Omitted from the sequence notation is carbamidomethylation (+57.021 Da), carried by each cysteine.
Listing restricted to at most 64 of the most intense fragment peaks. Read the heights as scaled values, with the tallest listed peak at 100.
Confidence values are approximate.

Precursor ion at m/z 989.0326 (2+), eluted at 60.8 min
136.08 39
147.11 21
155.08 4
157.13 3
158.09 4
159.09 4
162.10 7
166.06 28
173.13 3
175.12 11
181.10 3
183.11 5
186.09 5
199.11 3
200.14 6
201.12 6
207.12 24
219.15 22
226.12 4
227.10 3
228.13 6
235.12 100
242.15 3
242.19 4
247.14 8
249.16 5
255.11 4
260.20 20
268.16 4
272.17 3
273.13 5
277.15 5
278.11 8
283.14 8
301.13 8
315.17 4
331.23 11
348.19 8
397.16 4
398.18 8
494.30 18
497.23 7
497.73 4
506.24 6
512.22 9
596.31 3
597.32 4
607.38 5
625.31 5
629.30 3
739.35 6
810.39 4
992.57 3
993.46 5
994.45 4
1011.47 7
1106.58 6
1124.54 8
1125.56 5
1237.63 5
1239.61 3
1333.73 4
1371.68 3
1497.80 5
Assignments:
* 147.11 = y(1)
* 260.20 = y(2)
* 331.23 = y(3)
* 494.30 = y(4)
* 607.38 = y(5)
* 992.57 = y(9)
* 1333.73 = y(12)
* 247.14 = b(2)
* 629.30 = b(11)++
* 242.19 = y(2)-H2O
* 1239.61 = b(11)-H2O
* 219.15 = a(2)
* 315.17 = int NSI
* 348.19 = int IYA
* 398.18 = int PHY
* 512.22 = int PHYN
* 625.31 = int PHYNL
* 739.35 = int PHYNLN
* 136.08 = immonium Y
Ranked matches: {"FVPHYNLNANSIIYALK": "possible", "FVPHYNLNANSILYALK": "possible"}

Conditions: Cleavage enzyme: trypsin. MS/MS fragmentation: HCD.